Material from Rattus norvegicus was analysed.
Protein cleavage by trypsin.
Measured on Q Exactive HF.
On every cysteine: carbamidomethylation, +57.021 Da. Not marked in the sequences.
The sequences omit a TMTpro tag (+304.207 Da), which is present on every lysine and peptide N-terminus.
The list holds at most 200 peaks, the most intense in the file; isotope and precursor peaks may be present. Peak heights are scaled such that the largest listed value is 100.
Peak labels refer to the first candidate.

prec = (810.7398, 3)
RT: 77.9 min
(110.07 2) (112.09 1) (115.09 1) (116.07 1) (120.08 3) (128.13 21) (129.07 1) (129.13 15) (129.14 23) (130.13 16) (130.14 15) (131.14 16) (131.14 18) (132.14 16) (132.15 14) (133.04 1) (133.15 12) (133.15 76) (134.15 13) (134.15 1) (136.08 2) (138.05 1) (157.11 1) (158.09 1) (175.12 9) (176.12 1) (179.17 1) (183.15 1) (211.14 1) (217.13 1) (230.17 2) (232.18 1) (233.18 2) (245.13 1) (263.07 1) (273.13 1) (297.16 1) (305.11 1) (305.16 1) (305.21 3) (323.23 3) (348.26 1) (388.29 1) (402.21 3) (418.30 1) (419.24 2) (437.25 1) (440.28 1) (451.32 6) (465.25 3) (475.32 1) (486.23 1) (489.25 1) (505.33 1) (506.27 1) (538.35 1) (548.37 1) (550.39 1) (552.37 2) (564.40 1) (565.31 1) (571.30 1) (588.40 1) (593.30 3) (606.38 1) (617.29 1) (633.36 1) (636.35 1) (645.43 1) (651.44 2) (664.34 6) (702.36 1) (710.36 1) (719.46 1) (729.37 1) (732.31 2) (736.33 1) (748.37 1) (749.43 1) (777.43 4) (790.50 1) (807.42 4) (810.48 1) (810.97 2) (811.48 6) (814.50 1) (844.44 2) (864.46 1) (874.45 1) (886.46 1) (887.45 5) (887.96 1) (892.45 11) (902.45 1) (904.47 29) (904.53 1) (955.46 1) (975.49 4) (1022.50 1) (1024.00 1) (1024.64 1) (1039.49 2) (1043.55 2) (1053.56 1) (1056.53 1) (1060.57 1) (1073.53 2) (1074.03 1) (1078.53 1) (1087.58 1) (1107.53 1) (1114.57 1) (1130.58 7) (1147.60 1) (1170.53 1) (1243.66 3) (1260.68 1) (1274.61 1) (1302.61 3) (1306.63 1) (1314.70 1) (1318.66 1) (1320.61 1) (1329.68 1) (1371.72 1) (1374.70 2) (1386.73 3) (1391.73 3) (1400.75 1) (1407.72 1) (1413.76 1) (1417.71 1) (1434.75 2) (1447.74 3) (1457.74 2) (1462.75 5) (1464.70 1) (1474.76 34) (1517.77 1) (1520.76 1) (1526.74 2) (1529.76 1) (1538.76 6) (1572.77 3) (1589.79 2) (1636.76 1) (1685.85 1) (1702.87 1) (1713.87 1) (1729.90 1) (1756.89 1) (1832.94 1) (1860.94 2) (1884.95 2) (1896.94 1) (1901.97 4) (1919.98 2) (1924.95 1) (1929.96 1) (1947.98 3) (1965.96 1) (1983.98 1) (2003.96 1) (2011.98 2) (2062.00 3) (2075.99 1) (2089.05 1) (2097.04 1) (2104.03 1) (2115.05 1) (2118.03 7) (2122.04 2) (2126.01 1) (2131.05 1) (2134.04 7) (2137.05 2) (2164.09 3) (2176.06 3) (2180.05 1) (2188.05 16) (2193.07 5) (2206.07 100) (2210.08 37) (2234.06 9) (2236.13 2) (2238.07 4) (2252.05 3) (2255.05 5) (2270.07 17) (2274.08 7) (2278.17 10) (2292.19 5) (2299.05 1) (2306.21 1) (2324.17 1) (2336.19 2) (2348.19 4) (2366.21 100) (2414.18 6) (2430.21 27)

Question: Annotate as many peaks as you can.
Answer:
175.12  y1
419.24  y3
506.27  y4
710.36  y6
807.42  y7
904.47  y8
1060.57  y9
1147.60  y10
1260.68  y11
1391.73  y12
1538.76  y13
1965.96  y17
465.25  b1
593.30  b2
664.34  b3
777.43  b4
892.45  b5
1039.49  b6
1170.53  b7
1526.74  b10
1924.95  b14
2011.98  b15
157.11  y1-H2O
158.09  y1-NH3
305.16  y2-NH3
402.21  y3-NH3
489.25  y4-NH3
245.13  y4-NH3^2+
886.46  y8-H2O
887.45  y8-NH3
1043.55  y9-NH3
1130.58  y10-NH3
1243.66  y11-NH3
1374.70  y12-NH3
1474.76  y13-CH4SO
1520.76  y13-H2O
1589.79  y14-CH4SO
1636.76  y14-NH3
1702.87  y15-CH4SO
1901.97  y17-CH4SO
975.49  b6-CH4SO
1462.75  b10-CH4SO
1713.87  b13-CH4SO
1860.94  b14-CH4SO
1947.98  b15-CH4SO
2238.07  b17-H2O
437.25  a1
565.31  a2
636.35  a3
749.43  a4
864.46  a5
1896.94  a14
1983.98  a15
2430.21  parent
112.09  imm(R-NH3)
120.08  imm(F)
133.04  imm(C(cam))
305.21  tag ion
128.13  tag reporter
129.13  tag reporter
129.14  tag reporter
130.13  tag reporter
130.14  tag reporter
131.14  tag reporter
131.14  tag reporter
132.14  tag reporter
132.15  tag reporter
133.15  tag reporter
133.15  tag reporter
134.15  tag reporter
134.15  tag reporter
176.12  y1 isotope

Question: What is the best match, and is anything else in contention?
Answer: CQALDM[Oxidation]MISRPPGFSPFR (confidence 99%)

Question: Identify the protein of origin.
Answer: T-kininogen 1 (Map1, P01048), residues 369 to 386 (other genes whose proteins hold it: 3).

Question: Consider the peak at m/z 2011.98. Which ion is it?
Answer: m/z 2011.98, ion b15, the first 15 residues (CQALDMMISRPPGFS), charge 1+.

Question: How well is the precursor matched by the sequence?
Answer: m/z (calc) = 810.7399; error = -0.1 ppm.

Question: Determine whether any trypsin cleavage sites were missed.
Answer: No, none.